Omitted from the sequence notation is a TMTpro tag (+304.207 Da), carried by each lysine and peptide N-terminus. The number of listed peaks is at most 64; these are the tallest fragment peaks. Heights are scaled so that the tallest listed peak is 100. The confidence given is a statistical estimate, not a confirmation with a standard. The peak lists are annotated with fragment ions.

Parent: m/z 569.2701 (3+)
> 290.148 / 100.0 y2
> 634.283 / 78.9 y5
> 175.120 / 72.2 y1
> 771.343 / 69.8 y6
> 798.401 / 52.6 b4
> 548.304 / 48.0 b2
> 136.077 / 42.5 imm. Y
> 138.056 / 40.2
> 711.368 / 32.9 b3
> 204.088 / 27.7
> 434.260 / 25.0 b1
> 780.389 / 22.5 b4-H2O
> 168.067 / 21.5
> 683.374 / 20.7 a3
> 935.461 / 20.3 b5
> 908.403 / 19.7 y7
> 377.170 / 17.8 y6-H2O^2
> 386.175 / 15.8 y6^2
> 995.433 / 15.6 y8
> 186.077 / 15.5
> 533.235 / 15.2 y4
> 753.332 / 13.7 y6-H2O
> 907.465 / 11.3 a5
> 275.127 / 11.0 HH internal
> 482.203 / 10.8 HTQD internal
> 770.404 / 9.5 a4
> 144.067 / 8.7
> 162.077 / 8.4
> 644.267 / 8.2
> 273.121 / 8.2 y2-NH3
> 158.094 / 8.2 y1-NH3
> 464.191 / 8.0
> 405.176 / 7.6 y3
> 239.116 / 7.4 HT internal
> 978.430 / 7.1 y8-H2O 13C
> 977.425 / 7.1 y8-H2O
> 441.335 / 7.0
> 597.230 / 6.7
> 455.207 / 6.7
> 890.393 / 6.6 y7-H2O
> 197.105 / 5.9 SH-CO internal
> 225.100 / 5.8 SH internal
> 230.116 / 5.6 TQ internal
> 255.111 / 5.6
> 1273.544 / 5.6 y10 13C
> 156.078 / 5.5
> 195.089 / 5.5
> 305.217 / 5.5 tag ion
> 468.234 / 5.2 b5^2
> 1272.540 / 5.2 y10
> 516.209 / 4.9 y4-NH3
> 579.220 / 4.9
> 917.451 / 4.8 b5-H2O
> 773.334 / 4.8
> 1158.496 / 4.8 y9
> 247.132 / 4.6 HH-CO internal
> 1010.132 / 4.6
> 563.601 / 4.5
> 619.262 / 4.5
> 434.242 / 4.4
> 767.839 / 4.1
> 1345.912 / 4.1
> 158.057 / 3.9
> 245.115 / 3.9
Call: ENYSHHTQDDR
Match confidence: very strong
PTMs: only the fixed ones
Molecular formula: C64[13C]7H105N21[15N]2O26
Explained intensity: 79%
Backbone bonds with an ion: 10 of 10
Taxon: Mus musculus
Measured neutral mass: 1704.788 Da
Order taken from the database: none

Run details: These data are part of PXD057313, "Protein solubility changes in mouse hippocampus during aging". Taxonomy: Mus musculus. The study examines how protein solubility changes in the mouse hippocampus during aging, profiling soluble and insoluble protein fractions. Samples from different ages and fractions were labelled with 18-plex TMT, pooled, and fractionated by basic pH reverse phase chromatography, so each run holds all conditions. Sample conditions: run type: fraction series; material: hippocampus; fraction: 10. Enzyme used for proteolysis: trypsin. Acquisition: HCD on Orbitrap Exploris 480.